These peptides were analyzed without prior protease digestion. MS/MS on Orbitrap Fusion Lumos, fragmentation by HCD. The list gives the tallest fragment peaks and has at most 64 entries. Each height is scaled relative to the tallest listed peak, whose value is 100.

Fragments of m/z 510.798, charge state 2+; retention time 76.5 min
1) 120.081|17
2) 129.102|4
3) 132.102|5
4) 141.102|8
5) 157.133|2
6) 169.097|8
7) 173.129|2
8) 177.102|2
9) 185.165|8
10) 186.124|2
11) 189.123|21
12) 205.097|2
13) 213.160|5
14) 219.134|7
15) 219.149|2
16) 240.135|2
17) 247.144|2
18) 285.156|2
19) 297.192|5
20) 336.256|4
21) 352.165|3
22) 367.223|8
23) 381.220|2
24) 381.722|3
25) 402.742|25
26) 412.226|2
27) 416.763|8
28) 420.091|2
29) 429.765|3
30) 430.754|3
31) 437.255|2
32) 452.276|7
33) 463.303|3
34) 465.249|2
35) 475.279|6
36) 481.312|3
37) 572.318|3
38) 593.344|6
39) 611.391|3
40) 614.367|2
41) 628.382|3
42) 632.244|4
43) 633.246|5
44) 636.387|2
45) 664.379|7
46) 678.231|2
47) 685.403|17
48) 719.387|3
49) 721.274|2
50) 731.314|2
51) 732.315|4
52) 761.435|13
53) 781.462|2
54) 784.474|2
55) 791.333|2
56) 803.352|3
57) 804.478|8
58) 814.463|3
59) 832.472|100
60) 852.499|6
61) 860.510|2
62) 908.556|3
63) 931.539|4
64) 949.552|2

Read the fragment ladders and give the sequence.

Neutral mass 1019.581 Da (precursor m/z 510.798, 2+).

The y series is read from the C-terminus and starts from water plus a proton (19.018):
y2 189.123: +170.105 = a gap that fits A + V, or G + L/I (order open)
y 781.462: +592.339 = residues left unassigned
y 852.499: +71.037 = A
y 949.552: +97.053 = P
MH+ minus the last y ion: 71.04 = A

b series, reading in from the N-terminus, initial value a proton (1.007):
b2 169.097: +168.090 = a gap that fits A + P (order open)
b3 240.135: +71.038 = A
b5 481.312: +241.177 = a gap that fits K + L/I (order open)
b6 628.382: +147.070 = F
b7 685.403: +57.021 = G
b8 832.472: +147.069 = F
b9 931.539: +99.067 = V
Spacing between the final b ion and MH+ minus water: 71.04 = A

These steps get as far as APA[241.177 Da]FGFVA, leaving the gaps open.

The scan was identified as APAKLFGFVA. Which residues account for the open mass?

241.177: KL, 241.179 by calculation
Peptide mass: 1019.580 Da (calculated).

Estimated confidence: firm, 99%
Annotated peaks: y2 +VA at 189.123; y7 at 781.462; y8 +A at 852.499; y9 +P at 949.552; y9(2+) at 475.279; b2 +AP at 169.097; b3 +A at 240.135; b5 +KL at 481.312; b6 +F at 628.382; b7 +G at 685.403; b8 +F at 832.472; b9 +V at 931.539; b5-H2O at 463.303; b8-H2O at 814.463; a2 at 141.102; a8 at 804.478; int(FG-CO) at 177.102; int(FG) at 205.097; int(FV-CO) at 219.149; int(FV) at 247.144; int(PAK) at 297.192; int(FGF) at 352.165; int(LFGF) at 465.249; int(PAKLFG) at 614.367; imm F at 120.081